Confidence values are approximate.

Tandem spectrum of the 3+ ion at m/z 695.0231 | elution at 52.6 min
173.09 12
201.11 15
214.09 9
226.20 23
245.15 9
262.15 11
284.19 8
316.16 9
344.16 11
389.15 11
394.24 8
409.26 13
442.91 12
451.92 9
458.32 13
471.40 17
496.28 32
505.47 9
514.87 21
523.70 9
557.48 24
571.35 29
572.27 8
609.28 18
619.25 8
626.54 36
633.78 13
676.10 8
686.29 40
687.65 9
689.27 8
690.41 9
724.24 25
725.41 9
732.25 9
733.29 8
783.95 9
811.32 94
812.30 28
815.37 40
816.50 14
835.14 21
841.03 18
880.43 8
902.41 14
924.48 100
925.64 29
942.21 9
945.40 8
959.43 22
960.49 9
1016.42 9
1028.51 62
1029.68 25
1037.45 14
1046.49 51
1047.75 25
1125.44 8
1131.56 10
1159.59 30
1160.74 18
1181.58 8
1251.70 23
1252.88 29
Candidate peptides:
* RLSTIDESGSILSDISFDK [confident]
Modified residues: none
Molecular formula: C89H147N23O34
Mass error: -0.3 ppm
Matched intensity: 66%
Bond coverage: 14 of 18
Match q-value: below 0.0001
Source protein: Rac GTPase-activating protein 1 (RACGAP1, Q9H0H5)
Residues: 142-160
Neutral mass: 2082.047 Da
Residues the ladder does not order: R1-T4, D18-K19
Peak assignments:
173.09 12 ?
201.11 15 ?
214.09 9 ?
226.20 23 ?
245.15 9 ?
262.15 11 y2
284.19 8 ?
316.16 9 ?
344.16 11 ?
389.15 11 ?
394.24 8 ?
409.26 13 y3
442.91 12 ?
451.92 9 b8++
458.32 13 b4
471.40 17 b9-H2O++
496.28 32 y4
505.47 9 ?
514.87 21 b10-H2O++
523.70 9 b10++
557.48 24 ?
571.35 29 b5
572.27 8 b5 iso1
609.28 18 y5
619.25 8 ?
626.54 36 ?
633.78 13 ?
676.10 8 ?
686.29 40 b6
687.65 9 ?
689.27 8 precursor-H2O+++
690.41 9 y13-H2O++
724.24 25 y6
725.41 9 y6 iso1
732.25 9 ?
733.29 8 ?
783.95 9 ?
811.32 94 y7
812.30 28 y7 iso1
815.37 40 b7
816.50 14 b7 iso1
835.14 21 ?
841.03 18 ?
880.43 8 ?
902.41 14 b8
924.48 100 y8
925.64 29 y8 iso1
942.21 9 ?
945.40 8 ?
959.43 22 b9
960.49 9 b9 iso1
1016.42 9 ?
1028.51 62 b10-H2O
1029.68 25 b10-H2O iso1
1037.45 14 y9
1046.49 51 b10
1047.75 25 ?
1125.44 8 ?
1131.56 10 ?
1159.59 30 b11
1160.74 18 b11 iso1
1181.58 8 y11
1251.70 23 ?
1252.88 29 ?

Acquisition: Organisms in this study: Homo sapiens and Human coronavirus OC43. The study maps the subcellular location of human proteins by immuno-capture of organelles and subcellular structures from HEK293 cells carrying CRISPR-introduced endogenous tags, followed by mass spectrometry. It also profiles how protein localization changes after infection with coronavirus OC43. A centrifugation-based nuclear/organelle/cytosol fractionation complements the immunoprecipitations. Conditions of this sample: strain: HEK293; material: cells. Proteins were subjected to digestion with trypsin. Peptides were fragmented with HCD and the spectra were recorded on Orbitrap Fusion Lumos. The fragment scans are low resolution (about ±0.5 m/z).